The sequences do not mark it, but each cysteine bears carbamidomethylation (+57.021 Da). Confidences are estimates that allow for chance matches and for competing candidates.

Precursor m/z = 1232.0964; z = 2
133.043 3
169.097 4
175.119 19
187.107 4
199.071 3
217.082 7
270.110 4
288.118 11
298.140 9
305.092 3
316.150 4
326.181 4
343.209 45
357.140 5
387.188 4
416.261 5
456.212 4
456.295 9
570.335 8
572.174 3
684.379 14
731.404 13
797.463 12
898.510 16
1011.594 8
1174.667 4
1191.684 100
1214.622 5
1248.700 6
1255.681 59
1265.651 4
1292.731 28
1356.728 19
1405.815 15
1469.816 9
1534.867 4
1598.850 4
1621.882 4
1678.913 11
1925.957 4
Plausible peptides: {"VSEASSCGSELTPM(+15.99)LTLNNLPAR": "near certain, 99%"}
Modifications: oxidation on M14
Calculated mass: 2462.1781 Da
Precursor error: +0.0 ppm
Explained intensity: 90%
Cleavages seen: 15 of 22
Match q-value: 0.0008
Observed mass: 2462.178 Da
Marked peaks: 1191.68 = y11-64, 1255.68 = y11, 343.21 = y3, 1292.73 = y12-64, 175.12 = y1, 1356.73 = y12, 898.51 = y8, 1405.82 = y13-64, 684.38 = y6, 797.46 = y7, 1678.91 = y16-64, 288.12 = internal-SEA, 456.30 = y4, 1469.82 = y13, 298.14 = b3-18, 1011.59 = y9, 570.34 = y5, 217.08 = internal-SE, 387.19 = b4, 1621.88 = y15-64, 1534.87 = y14-64, 456.21 = b5-18, 326.18 = y3-17, 270.11 = internal-SEA-18, 1598.85 = y14, 169.10 = b2-18, 316.15 = b3, 187.11 = b2, 305.09 = internal-SCG, 133.04 = imm(C(cam)), 199.07 = internal-SE-18

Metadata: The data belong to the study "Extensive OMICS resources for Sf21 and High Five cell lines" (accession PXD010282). The study covers Spodoptera frugiperda and Trichoplusia ni. Sample details: strain: Sf21; material: cells; extract: tryptic peptides, high pH reversed-phase prefractionated; method: MaxQuant Andromeda peak list, HCD FTMS. Digestion protease: trypsin. Processing: isotope clusters collapsed and converted to charge 1; other peaks left as measured.